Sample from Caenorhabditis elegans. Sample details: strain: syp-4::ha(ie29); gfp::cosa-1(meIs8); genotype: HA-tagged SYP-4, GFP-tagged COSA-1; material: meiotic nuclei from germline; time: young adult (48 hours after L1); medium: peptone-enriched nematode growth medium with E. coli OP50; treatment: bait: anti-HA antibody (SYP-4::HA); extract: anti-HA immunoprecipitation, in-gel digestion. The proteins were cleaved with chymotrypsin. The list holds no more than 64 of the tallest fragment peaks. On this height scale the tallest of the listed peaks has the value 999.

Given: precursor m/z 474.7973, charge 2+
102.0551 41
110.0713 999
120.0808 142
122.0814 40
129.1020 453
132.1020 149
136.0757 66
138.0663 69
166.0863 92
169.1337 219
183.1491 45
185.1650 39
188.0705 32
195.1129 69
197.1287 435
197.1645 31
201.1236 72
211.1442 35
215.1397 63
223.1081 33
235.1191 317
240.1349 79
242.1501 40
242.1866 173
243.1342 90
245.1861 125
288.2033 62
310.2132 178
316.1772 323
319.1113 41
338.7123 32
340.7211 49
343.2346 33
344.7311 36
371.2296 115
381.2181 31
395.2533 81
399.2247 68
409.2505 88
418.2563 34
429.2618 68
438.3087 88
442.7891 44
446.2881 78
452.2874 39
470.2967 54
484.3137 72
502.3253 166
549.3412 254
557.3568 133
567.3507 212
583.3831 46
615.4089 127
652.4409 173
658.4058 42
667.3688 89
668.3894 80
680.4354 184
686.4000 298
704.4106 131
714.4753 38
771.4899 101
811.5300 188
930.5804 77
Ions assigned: {"y1": 132.1020, "y2": 245.1861, "y4": 502.3253, "y5": 615.4089, "y6": 714.4753, "y7": 811.5300, "b2": 235.1191, "b6": 704.4106, "b7 2+": 409.2505, "y4-H2O": 484.3137, "b3-H2O": 316.1772, "b4-H2O": 429.2618, "b5-H2O": 557.3568, "b6-H2O": 686.4000, "int(PV-CO)": 169.1337, "int(PV)": 197.1287, "int(EL-CO)": 215.1397, "int(IK)": 242.1866, "int(EL)": 243.1342, "int(PVI)": 310.2132, "int(IKE)": 371.2296, "int(PVIK)": 438.3087, "int(VIKE)": 470.2967, "int(PVIKE)": 567.3507, "int(PVIKEL)": 680.4354, "Imm-E": 102.0551, "Imm-H": 110.0713}
Sequence: HPVIKELL (very high, 99%)
Formula: C45H77N11O11
Precursor mass error: -0.4 ppm
Intensity explained: 64%
Bond coverage: 6 of 7
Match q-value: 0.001
Source protein: Endoplasmin homolog (enpl-1, Q22235)
Position in protein: 668-675
Species: Caenorhabditis elegans
Peptide ends: one end was not made by the enzyme
Order not fixed by the main ion series: K5-E6